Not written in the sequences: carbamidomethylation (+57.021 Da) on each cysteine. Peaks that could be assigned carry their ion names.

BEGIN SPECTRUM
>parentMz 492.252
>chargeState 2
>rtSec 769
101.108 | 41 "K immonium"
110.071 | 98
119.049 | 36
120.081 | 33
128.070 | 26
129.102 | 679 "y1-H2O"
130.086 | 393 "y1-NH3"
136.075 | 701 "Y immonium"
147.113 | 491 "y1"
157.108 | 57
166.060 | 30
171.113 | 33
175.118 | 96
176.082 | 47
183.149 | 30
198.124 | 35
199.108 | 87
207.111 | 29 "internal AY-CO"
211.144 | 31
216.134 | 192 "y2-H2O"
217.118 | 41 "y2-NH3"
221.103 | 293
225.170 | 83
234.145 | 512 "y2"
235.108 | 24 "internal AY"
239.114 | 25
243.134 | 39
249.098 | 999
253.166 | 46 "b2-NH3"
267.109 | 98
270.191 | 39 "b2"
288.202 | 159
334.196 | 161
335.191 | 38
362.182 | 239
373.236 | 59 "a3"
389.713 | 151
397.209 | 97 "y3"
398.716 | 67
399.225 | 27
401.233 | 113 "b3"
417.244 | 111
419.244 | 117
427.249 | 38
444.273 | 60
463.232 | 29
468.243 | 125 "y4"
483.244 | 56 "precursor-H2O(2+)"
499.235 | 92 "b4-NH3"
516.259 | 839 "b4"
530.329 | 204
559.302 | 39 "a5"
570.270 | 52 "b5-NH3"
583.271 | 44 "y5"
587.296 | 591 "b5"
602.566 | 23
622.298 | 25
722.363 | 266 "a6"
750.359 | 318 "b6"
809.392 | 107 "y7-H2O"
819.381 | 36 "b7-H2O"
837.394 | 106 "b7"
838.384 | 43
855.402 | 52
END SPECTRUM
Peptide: RLMN[Deamidated]AYSK
How sure: very high, 99%
Elemental formula: C42H70N12O13S
Share of listed intensity explained: 62%
Bond coverage: 6 of 7
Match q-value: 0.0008
Order not fixed by the main ion series: R1-L2

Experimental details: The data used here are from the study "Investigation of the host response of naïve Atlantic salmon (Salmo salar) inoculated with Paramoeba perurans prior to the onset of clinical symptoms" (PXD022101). The sample was obtained from Salmo salar. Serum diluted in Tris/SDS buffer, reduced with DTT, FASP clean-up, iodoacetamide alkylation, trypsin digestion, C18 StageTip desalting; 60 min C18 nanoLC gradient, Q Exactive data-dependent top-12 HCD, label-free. Experimental condition: material: blood serum. The proteins underwent trypsin digestion. Instrument and fragmentation method: Q Exactive, HCD.